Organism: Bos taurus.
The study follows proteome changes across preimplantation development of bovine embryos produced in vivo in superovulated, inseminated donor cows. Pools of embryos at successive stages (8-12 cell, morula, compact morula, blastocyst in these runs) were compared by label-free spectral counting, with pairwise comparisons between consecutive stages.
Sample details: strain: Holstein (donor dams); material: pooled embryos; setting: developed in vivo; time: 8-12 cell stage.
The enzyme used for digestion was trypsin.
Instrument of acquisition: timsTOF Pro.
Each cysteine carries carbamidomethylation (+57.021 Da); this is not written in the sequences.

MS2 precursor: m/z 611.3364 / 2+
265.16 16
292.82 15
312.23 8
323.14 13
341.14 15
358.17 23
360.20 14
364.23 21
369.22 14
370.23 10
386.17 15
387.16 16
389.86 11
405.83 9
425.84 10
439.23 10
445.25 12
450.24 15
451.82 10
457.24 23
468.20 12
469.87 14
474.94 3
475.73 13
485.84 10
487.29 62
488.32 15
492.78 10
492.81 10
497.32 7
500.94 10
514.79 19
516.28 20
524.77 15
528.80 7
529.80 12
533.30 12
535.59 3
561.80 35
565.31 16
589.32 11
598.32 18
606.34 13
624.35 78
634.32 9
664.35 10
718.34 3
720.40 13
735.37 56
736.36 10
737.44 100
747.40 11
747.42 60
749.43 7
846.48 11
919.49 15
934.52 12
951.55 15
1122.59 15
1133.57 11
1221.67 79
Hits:
* VGDNVLHLAQR: 99%
PTMs: none
Formula: C52H88N18O16
Precursor error: -3.5 ppm
Explained intensity: 44%
Bond coverage: 7 of 10
Interpreted peaks: 364.23 is LHL internal, 369.22 is y6²⁺, 386.17 is b4, 450.24 is HLAQ internal, 468.20 is b5-NH3, 487.29 is y4, 524.77 is y9-NH3²⁺, 533.30 is y9²⁺, 561.80 is y10²⁺, 598.32 is b6, 624.35 is y5, 718.34 is b7-NH3, 720.40 is y6-NH3, 735.37 is b7, 737.44 is y6, 919.49 is b9, 1122.59 is y10